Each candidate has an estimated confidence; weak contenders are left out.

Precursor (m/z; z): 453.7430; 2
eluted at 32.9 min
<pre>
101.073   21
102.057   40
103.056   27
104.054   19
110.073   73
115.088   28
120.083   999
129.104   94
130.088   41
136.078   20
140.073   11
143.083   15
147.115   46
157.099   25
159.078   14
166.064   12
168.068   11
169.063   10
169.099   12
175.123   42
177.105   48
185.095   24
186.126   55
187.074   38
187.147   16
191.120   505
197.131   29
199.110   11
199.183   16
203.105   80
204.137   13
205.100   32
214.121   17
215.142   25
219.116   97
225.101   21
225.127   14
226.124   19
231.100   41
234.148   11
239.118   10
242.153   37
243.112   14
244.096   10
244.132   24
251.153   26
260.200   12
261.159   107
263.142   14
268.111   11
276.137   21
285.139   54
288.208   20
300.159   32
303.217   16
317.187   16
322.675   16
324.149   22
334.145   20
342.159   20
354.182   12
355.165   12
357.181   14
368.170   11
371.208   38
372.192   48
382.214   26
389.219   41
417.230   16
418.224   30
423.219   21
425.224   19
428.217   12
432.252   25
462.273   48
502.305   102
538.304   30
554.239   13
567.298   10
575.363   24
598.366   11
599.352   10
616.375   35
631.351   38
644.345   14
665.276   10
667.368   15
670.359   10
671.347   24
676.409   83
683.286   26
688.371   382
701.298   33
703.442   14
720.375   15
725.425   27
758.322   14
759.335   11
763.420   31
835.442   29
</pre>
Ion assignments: y1 +K 147.115; y2 +N 261.159; y3 +Q 389.219; y4 +L 502.305; y5 +E 631.351; y6 +G 688.371; y7 +F 835.442; y7²⁺ 418.224; b2 +AF 219.116; b3 +G 276.137; y1-H2O 129.104; y1-NH3 130.088; y2-NH3 244.132; y3-H2O 371.208; y3-NH3 372.192; y6-H2O 670.359; y6-NH3 671.347; a2 191.120; int(GE-CO) 159.078; int(GE-H2O) 169.063; int(FG-CO) 177.105; int(GE) 187.074; int(FG) 205.100; int(LQ) 242.153; int(QN) 243.112; int(GEL) 300.159; int(FGE) 334.145; int(GELQ) 428.217; immonium Q 101.073; immonium E 102.057; immonium F 120.083
Candidate: AFGELQNK [99%]
Formula: C40H63N11O13
Calculated mass: 905.4607 Da
Error: +11.9 ppm
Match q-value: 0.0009
Measured neutral mass: 905.471 Da

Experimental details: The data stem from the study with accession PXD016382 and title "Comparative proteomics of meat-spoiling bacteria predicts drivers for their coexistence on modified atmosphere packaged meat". The sample: material: bacterial cells; medium: meat simulation medium; time: exponential growth phase. The protease here was trypsin. For these measurements the instrument was Q Exactive HF-X and fragmentation was done by HCD.